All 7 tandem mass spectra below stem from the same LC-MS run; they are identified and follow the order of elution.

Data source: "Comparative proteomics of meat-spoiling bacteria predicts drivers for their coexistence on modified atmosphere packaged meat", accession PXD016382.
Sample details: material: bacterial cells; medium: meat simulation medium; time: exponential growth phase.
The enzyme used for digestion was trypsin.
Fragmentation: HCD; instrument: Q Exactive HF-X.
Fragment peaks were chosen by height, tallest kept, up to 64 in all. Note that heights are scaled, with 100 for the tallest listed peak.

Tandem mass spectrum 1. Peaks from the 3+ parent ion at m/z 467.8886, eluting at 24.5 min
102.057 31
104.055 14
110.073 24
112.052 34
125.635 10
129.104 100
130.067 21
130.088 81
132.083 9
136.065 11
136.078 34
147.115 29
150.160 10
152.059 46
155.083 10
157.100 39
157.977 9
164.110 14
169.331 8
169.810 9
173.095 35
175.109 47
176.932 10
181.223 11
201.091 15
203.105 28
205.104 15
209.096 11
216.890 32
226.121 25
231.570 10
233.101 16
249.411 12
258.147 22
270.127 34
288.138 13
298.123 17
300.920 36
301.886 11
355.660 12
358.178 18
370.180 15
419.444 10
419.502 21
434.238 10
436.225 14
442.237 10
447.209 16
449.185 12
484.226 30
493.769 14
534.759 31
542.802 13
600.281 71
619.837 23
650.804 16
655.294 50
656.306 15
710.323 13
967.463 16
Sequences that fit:
- TTMTYERNEEK (0.99)
PTMs: none | Molecular formula: C57H92N16O23S | Precursor error: +14.1 ppm | Observed mass: 1400.644 Da
What each peak is:
* 102.057 = Imm-E
* 104.055 = Imm-M
* 129.104 = y1-H2O
* 130.088 = y1-NH3
* 136.078 = Imm-Y
* 147.115 = y1
* 175.109 = a2
* 203.105 = b2
* 258.147 = y2-H2O
* 534.759 = y8^2
* 600.281 = y9^2
* 650.804 = y10^2
* 967.463 = y7

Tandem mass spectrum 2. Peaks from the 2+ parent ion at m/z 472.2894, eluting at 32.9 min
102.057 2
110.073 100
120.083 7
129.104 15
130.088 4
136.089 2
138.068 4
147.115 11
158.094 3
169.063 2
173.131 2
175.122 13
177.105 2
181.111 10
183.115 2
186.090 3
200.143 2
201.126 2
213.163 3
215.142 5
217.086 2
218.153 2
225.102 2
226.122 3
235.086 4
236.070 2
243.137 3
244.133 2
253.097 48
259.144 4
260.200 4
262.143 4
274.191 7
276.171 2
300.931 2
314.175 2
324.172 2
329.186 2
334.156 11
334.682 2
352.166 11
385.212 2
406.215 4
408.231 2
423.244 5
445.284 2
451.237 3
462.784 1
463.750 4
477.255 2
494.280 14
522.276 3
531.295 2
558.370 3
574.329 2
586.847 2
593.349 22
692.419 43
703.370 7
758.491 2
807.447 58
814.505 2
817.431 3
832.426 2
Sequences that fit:
- GQSIIVQAK (0.90)
PTMs: none | Molecular formula: C41H74N12O13 | Precursor error: +15.3 ppm | Observed mass: 942.564 Da
What each peak is:
* 129.104 = y1-H2O
* 130.088 = y1-NH3
* 147.115 = y1
* 158.094 = a2
* 169.063 = b2-NH3
* 186.090 = b2
* 200.143 = y2-H2O
* 201.126 = y2-NH3
* 218.153 = y2
* 329.186 = y3-NH3
* 445.284 = y4
* 558.370 = y5
* 758.491 = y7
Probably co-isolated: HDVVAFTR/2 at m/z 472.76, with y1 175.122, b2 253.097, y2 276.171, b3 352.166, y3 423.244, b4 451.237, y4 494.280, b5 522.276, y5 593.349, y6 692.419, y7 807.447

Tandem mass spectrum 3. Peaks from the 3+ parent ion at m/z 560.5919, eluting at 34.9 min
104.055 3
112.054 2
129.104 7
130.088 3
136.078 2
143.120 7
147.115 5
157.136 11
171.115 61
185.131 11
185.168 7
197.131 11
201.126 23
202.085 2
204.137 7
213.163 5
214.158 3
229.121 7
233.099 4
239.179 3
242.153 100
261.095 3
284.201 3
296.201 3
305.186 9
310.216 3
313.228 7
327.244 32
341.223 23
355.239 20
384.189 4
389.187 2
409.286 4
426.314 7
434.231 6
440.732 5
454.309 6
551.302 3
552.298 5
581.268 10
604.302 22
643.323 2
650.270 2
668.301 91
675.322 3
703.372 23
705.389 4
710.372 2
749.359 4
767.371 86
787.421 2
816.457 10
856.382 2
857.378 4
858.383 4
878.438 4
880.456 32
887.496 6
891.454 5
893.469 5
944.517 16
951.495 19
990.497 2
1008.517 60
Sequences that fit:
- NSESC[Carbamidomethyl]DSIHVLSGM[Oxidation]K (0.90)
PTMs: carbamidomethylation on C5 and oxidation on M14 | Molecular formula: C66H110N20O27S2 | Precursor error: +14.7 ppm | Observed mass: 1678.754 Da
What each peak is:
* 104.055 = Imm-M
* 130.088 = y1-NH3
* 147.115 = y1
* 202.085 = b2
* 675.322 = y12^2
* 787.421 = y7

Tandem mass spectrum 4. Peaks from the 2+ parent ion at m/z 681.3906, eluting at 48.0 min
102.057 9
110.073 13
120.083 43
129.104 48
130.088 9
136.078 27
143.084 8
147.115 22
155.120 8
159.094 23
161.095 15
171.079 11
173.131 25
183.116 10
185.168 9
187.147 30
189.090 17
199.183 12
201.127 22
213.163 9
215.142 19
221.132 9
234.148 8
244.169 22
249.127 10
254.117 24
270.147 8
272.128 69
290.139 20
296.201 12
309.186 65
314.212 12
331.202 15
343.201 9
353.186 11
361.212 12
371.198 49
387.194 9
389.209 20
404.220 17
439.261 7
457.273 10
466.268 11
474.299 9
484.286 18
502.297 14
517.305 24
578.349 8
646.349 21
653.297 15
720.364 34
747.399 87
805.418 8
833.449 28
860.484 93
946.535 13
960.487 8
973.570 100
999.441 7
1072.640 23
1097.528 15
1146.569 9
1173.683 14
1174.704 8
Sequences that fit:
- TSTVLITELQEK (0.99)
PTMs: none | Molecular formula: C59H104N14O22 | Precursor error: +15.9 ppm | Observed mass: 1360.767 Da
What each peak is:
* 102.057 = Imm-E
* 129.104 = y1-H2O
* 130.088 = y1-NH3
* 147.115 = y1
* 161.095 = a2
* 171.079 = b2-H2O
* 173.131 = internal TV-CO
* 183.116 = internal TV-H2O
* 185.168 = internal VL-CO
* 187.147 = internal IT-CO
* 189.090 = b2
* 201.127 = internal TV
* 213.163 = internal VL
* 215.142 = internal IT
* 272.128 = b3-H2O
* 290.139 = b3
* 296.201 = internal TVL-H2O
* 314.212 = internal TVL
* 361.212 = a4
* 371.198 = b4-H2O
* 387.194 = y3-NH3
* 389.209 = b4
* 404.220 = y3
* 457.273 = internal LITE
* 474.299 = a5
* 484.286 = b5-H2O
* 502.297 = b5
* 517.305 = y4
* 646.349 = y5
* 747.399 = y6
* 860.484 = y7
* 973.570 = y8
* 1072.640 = y9
* 1173.683 = y10

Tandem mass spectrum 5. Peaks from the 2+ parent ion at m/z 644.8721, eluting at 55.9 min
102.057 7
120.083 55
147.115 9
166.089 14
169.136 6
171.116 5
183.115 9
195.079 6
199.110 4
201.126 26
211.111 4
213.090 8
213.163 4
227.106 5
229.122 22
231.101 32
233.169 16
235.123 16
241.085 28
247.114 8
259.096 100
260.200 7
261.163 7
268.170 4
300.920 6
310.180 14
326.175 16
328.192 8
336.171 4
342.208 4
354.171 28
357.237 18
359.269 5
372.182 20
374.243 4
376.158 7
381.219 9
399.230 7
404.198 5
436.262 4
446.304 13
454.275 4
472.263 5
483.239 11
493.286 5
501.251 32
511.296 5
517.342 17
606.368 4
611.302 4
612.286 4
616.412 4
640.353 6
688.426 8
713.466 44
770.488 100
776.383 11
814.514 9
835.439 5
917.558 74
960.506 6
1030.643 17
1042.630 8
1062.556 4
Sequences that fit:
- EEIFGPVASVIK (0.99)
PTMs: none | Molecular formula: C60H97N13O18 | Precursor error: +17.2 ppm | Observed mass: 1287.730 Da
What each peak is:
* 102.057 = a1
* 120.083 = Imm-F
* 147.115 = y1
* 171.116 = internal VA
* 213.163 = internal VI
* 231.101 = a2
* 233.169 = internal IF-CO
* 241.085 = b2-H2O
* 259.096 = b2
* 260.200 = y2
* 261.163 = internal IF
* 268.170 = internal PVA
* 354.171 = b3-H2O
* 357.237 = y7^2
* 359.269 = y3
* 372.182 = b3
* 446.304 = y4
* 454.275 = internal PVASV
* 517.342 = y5
* 616.412 = y6
* 713.466 = y7
* 770.488 = y8
* 917.558 = y9
* 1030.643 = y10

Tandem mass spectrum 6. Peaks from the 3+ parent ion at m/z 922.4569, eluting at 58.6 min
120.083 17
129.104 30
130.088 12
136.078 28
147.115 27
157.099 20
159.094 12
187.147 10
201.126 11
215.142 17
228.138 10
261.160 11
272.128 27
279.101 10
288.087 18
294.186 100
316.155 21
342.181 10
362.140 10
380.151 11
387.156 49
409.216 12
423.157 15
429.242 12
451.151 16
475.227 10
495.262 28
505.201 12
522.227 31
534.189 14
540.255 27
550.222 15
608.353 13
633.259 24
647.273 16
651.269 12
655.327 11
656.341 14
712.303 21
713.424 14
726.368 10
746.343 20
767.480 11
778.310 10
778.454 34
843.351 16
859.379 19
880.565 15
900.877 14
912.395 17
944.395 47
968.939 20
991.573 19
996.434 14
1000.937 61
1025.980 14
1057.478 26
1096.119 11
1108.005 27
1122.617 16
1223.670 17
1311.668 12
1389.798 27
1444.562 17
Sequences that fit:
- AEHFGIAAEDESGDLTMNVGLLSFNK (0.90)
PTMs: none | Molecular formula: C120H185N31O42S | Precursor error: +17.2 ppm | Observed mass: 2764.349 Da
What each peak is:
* 120.083 = Imm-F
* 129.104 = y1-H2O
* 130.088 = y1-NH3
* 147.115 = y1
* 261.160 = y2
* 495.262 = y4
* 608.353 = y5
* 655.327 = b6
* 726.368 = b7
* 778.454 = y7
* 991.573 = y9
* 1122.617 = y10
* 1223.670 = y11

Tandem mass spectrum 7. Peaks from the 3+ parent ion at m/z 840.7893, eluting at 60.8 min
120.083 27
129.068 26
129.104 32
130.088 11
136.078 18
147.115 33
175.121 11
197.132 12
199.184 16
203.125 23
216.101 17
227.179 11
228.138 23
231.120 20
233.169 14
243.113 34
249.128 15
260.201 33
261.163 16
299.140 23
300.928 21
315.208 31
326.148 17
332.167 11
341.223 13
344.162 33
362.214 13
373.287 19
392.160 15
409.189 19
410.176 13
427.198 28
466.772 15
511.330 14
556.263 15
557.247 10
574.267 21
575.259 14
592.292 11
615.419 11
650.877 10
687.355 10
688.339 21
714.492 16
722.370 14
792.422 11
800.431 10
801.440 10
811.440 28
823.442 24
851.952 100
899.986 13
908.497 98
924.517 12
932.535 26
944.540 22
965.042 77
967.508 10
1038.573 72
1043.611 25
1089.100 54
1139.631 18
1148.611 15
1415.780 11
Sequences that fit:
- AGNTTFIIGTEDEKVDDVLEIIK (0.99)
PTMs: none | Molecular formula: C111H182N26O40 | Precursor error: +18.0 ppm | Observed mass: 2519.346 Da
What each peak is:
* 120.083 = Imm-F
* 129.068 = b2
* 129.104 = y1-H2O
* 130.088 = y1-NH3
* 147.115 = y1
* 199.184 = internal II-CO
* 216.101 = internal NT
* 227.179 = internal II
* 233.169 = internal FI-CO
* 243.113 = b3
* 249.128 = internal TF
* 260.201 = y2
* 261.163 = internal FI
* 326.148 = b4-H2O
* 344.162 = b4
* 362.214 = internal TFI
* 373.287 = y3
* 427.198 = b5-H2O
* 574.267 = b6-H2O
* 575.259 = b6-NH3
* 615.419 = y5
* 650.877 = y11^2
* 687.355 = b7-H2O
* 688.339 = b7-NH3
* 714.492 = y6
* 823.442 = y14^2
* 851.952 = y15^2
* 899.986 = y16-NH3^2
* 908.497 = y16^2
* 944.540 = y8
* 965.042 = y17^2
* 1038.573 = y18^2
* 1043.611 = y9
* 1089.100 = y19^2
* 1139.631 = y20^2
* 1415.780 = y12